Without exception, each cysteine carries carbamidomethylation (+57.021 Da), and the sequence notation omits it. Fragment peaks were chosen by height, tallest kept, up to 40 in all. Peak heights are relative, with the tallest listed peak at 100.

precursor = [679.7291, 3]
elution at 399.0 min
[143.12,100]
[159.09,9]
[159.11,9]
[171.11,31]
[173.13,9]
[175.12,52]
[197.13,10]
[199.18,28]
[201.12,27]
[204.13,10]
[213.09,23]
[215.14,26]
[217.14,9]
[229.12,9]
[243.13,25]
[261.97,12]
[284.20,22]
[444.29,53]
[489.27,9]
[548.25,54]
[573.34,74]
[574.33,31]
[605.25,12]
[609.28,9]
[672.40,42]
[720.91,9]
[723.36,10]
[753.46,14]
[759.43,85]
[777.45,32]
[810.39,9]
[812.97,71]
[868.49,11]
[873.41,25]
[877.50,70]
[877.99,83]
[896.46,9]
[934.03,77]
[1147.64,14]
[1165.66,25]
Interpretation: GILEALRPVESLSVEGLVR (prob. 99%)
Matched intensity: 81%
Backbone bonds with an ion: 12 of 18
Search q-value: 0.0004
Source protein: Dynein heavy chain, cytosolic (TRIADDRAFT_24890, B3RXD8)
Measured neutral mass: 2036.165 Da
Assigned peaks: 143.12 = a2, 171.11 = b2, 173.13 = int SL-CO, 175.12 = y1, 197.13 = int PV, 201.12 = int SL, 215.14 = int LE-CO, 229.12 = int VE, 243.13 = int LE, 284.20 = b3, 444.29 = y4, 573.34 = y5, 574.33 = b11-H2O(2+), 672.40 = y6, 720.91 = y13(2+), 753.46 = b7, 759.43 = y7, 777.45 = y14(2+), 812.97 = y15(2+), 868.49 = y16-H2O(2+), 877.50 = y16(2+), 877.99 = y16(2+) 13C, 934.03 = y17(2+), 1147.64 = b11-H2O, 1165.66 = b11

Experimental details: organism=Trichoplax sp. H2. Experimental condition: material: whole animals. For digestion, trypsin was used. The peptide ions were fragmented by HCD; the mass spectrometer was Q Exactive.